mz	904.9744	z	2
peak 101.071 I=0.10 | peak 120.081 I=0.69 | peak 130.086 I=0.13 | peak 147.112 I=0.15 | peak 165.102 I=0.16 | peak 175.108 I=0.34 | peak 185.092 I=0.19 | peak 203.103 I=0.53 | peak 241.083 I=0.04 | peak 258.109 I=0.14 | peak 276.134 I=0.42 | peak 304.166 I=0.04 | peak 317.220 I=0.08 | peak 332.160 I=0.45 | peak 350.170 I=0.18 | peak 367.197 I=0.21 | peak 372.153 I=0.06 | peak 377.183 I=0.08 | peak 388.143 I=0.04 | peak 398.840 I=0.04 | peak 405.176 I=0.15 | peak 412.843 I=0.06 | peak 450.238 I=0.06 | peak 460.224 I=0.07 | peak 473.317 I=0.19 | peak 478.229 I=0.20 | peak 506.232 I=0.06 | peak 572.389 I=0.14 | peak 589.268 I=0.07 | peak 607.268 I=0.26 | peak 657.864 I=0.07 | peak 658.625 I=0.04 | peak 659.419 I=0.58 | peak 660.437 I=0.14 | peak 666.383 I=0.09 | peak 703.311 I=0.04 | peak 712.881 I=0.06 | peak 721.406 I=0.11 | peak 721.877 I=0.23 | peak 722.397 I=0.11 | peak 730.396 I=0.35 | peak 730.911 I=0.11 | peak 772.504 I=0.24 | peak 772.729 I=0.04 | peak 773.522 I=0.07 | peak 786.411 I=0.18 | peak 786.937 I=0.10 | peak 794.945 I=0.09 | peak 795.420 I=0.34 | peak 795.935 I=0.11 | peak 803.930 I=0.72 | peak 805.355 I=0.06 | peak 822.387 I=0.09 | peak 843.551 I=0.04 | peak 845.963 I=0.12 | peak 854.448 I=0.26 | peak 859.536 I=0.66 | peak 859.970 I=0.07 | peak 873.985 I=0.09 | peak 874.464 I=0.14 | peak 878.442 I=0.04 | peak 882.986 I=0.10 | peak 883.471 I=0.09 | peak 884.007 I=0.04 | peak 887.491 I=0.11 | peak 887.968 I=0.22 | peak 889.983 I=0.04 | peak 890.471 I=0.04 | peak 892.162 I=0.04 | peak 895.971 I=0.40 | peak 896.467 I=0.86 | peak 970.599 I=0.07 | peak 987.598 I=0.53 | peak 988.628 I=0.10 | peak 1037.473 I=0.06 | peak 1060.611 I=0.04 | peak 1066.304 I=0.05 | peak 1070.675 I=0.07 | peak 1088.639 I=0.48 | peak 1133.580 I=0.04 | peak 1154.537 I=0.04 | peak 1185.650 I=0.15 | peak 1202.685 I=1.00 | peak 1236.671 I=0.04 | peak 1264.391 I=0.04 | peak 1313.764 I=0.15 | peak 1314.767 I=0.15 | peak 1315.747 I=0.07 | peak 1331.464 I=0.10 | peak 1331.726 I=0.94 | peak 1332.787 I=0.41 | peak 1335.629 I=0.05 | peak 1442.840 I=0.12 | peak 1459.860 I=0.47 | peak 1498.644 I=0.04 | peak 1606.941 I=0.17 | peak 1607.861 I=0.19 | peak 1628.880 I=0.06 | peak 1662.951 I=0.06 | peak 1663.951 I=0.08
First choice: TTFQENTQSISVRGIK
Conf.: 99%
Alternatives: none close
Modified residues: none
Calculated mass: 1807.9428 Da
Precursor error: -4.7 ppm
Share of listed intensity explained: 67%
Cleavages seen: 14 of 15
Protein match: Structural maintenance of chromosomes flexible hinge domain-containing protein 1 (SMCHD1, A6NHR9)
Position in protein: 1208-1223
Stretches of unproven order: G14-I15
Peak identities: 1202.685 [y11]; 1331.726 [y12]; 896.467 [parent-NH3(2+)]; 803.930 [y14(2+)]; 120.081 [imm F]; 859.536 [y8]; 659.419 [y6]; 203.103 [b2]; 987.598 [y9]; 1088.639 [y10]; 332.160 [b3-H2O]; 276.134 [int(FQ)]; 895.971 [parent-H2O(2+)]; 730.396 [y13(2+)]; 175.108 [a2]; 795.420 [y14-NH3(2+)]; 854.448 [y15(2+)]; 607.268 [b5]; 772.504 [y7]; 721.877 [y13-NH3(2+)]; 478.229 [b4]; 473.317 [y4]; 185.092 [b2-H2O]; 350.170 [b3]; 405.176 [int(FQE)]; 147.112 [y1]; 1185.650 [y11-NH3]; 572.389 [y5]; 258.109 [int(QE)]; 130.086 [y1-NH3]; 101.071 [imm Q]; 377.183 [int(TFQ)]; 317.220 [y3]; 460.224 [b4-H2O]; 589.268 [b5-H2O]; 372.153 [int(QEN)]; 703.311 [b6-H2O]

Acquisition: The sample was obtained from Homo sapiens. Proteolysis: trypsin. Note that fragmentation was by HCD.